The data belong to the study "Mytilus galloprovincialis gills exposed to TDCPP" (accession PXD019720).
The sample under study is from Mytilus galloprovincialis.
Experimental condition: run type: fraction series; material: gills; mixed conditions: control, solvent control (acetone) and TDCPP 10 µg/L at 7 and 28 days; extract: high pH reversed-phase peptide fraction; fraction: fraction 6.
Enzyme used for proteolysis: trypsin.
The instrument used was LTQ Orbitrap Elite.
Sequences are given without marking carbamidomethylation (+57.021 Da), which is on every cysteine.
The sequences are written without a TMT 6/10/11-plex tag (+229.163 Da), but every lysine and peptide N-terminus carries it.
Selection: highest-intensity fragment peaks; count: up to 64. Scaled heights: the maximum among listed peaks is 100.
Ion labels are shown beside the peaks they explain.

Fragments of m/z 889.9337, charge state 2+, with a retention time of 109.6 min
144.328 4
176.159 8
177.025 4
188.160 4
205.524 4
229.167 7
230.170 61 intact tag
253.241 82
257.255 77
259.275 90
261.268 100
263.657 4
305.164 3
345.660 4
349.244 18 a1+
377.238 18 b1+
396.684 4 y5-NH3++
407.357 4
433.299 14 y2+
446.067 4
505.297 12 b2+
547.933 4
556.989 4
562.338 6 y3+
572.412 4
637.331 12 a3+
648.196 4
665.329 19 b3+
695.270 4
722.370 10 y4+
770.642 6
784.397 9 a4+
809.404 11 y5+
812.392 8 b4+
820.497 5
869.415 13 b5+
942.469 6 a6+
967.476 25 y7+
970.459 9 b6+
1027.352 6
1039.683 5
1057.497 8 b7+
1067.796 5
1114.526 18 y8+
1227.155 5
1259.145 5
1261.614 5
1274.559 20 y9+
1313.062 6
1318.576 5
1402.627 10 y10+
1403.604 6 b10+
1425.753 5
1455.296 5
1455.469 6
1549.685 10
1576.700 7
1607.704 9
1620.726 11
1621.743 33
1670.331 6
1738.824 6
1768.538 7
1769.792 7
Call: FQCFGTSCEGK
Confidence in the match: 99%
Modified residues: only the fixed ones | Chemical formula: C71[13C]8H121N17[15N]2O23S2 | Theoretical neutral mass: 1777.8533 Da | Error: -0.3 ppm | Cleavages seen: 10 of 10 | Order taken from the database: none